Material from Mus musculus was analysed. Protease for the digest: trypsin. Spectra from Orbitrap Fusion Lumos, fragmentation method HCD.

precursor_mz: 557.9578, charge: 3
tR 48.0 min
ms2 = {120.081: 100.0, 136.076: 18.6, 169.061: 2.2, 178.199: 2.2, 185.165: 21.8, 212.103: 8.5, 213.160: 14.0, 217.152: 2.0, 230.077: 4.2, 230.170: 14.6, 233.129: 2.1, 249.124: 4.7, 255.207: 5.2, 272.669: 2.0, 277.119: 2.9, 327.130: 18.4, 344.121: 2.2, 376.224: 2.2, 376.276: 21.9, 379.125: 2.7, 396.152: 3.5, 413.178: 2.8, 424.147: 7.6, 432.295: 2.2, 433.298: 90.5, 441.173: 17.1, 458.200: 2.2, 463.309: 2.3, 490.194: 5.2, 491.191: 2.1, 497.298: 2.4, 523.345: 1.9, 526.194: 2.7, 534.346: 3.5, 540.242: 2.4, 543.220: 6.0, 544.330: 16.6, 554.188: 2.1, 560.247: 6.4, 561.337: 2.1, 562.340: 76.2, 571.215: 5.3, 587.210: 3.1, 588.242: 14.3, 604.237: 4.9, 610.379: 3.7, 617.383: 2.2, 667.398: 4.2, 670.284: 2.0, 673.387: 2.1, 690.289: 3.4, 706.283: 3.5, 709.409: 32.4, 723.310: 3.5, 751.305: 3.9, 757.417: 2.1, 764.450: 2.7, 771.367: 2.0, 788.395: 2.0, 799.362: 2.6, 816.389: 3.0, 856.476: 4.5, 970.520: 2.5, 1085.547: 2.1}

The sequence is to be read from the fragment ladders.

For precursor m/z 557.9578 and charge 3+: neutral mass 1670.852 Da.

The y series is read from the C-terminus and starts from water plus a proton (19.018):
y1 376.276: +357.258 = K(+229.16)
y2 433.298: +57.022 = G
y3 562.340: +129.042 = E
y4 709.409: +147.069 = F
y5 856.476: +147.067 = F
y6 970.520: +114.044 = N
y7 1085.547: +115.027 = D
Step from the last y ion to MH+: 586.31 = a gap of unknown composition

Series: b; read from: N-terminus; start: a proton (1.007):
b2 213.160: +212.153 = a gap that fits L/I + V (order open)
b3 376.224: +163.064 = Y
b ion 816.389: +440.165 = a gap of unknown composition

Between the cleavages of b 376.224 and y 1085.547, by the precursor mass: 211.10 = a gap that fits N + P (order open)

What the steps support is [212.153]Y[211.10]DNFFEGK(+229.16); they leave the rest open.

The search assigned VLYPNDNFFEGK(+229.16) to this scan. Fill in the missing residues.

- VL: calculated 212.152, observed 212.153
- PN: calculated 211.096, observed 211.10
The whole peptide comes to 1670.851 Da, against 1670.852 measured.

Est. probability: 99%
Ions assigned:
120.081	F immonium
136.076	Y immonium
185.165	a2
212.103	int PN
213.160	b2
217.152	y2++
230.077	int ND
230.170	intact tag
249.124	int FE-CO
272.669	y3-H2O++
277.119	int FE
327.130	int PND
344.121	int NDN
376.224	b3
376.276	y1
433.298	y2
441.173	int PNDN
490.194	int YPND
491.191	int NDNF
544.330	y3-H2O
562.340	y3
588.242	int PNDNF
709.409	y4
788.395	a7
799.362	b7-NH3
816.389	b7
856.476	y5
970.520	y6
1085.547	y7